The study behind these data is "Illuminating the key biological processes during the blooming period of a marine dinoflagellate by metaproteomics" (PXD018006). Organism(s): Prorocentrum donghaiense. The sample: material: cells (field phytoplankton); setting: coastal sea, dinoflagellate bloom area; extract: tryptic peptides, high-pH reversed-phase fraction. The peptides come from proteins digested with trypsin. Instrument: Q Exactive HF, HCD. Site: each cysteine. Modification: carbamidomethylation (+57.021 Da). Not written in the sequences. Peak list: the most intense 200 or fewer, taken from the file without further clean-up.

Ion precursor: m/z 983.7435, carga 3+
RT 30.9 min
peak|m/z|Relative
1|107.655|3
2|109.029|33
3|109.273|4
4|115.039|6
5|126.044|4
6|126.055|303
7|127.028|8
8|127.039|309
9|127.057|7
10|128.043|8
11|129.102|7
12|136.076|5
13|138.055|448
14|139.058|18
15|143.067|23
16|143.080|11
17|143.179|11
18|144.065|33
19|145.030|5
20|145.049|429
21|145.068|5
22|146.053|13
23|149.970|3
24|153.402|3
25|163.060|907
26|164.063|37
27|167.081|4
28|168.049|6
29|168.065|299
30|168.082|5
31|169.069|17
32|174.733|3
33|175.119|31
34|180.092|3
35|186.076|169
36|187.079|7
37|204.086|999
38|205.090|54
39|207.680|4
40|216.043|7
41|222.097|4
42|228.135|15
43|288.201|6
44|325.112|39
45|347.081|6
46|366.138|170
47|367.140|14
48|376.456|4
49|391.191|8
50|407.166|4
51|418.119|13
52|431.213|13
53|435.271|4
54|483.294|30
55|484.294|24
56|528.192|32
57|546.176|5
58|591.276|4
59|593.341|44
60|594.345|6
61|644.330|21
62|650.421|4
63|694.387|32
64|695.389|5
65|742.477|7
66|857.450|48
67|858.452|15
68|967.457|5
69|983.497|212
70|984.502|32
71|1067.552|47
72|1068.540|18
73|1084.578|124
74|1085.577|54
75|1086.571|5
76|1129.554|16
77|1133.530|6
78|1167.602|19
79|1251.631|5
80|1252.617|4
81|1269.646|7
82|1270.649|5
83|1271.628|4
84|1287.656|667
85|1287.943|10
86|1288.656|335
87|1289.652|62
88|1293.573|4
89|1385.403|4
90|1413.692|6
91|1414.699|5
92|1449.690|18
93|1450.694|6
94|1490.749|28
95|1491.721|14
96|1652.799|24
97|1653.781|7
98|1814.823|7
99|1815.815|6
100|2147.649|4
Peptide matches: {"LN(+1864.63)YTGTFIR": "fairly confident, 90%"}
Formula: C120H193N15O69
Calculated mass: 2948.2055 Da
Precursor error: +1.1 ppm
Matched intensity: 57%
Bond coverage: 4 of 8
Order not shown by the fragments: L1-N2, G5-I8
Peaks accounted for:
138.055	oxonium HexNAc fragment
139.058	oxonium HexNAc fragment M+1
144.065	oxonium HexNAc fragment
145.068	oxonium HexNAc fragment M+1
168.065	oxonium HexNAc-2H2O
169.069	oxonium HexNAc-2H2O M+1
175.119	y1+
186.076	oxonium HexNAc-H2O
187.079	oxonium HexNAc-H2O M+1
204.086	oxonium HexNAc
205.090	oxonium HexNAc M+1
228.135	b2+
366.138	oxonium HexHexNAc
367.140	oxonium HexHexNAc M+1
528.192	oxonium Hex2HexNAc
593.341	y5+
594.345	y5+ M+1
644.330	Y1++
694.387	y6+
695.389	y6+ M+1
857.450	y7+
858.452	y7+ M+1
1084.578	Y0+
1085.577	Y0+ M+1
1086.571	Y0+ M+2
1287.656	Y1+
1288.656	Y1+ M+1
1289.652	Y1+ M+2
1490.749	Y2+
1652.799	Y3+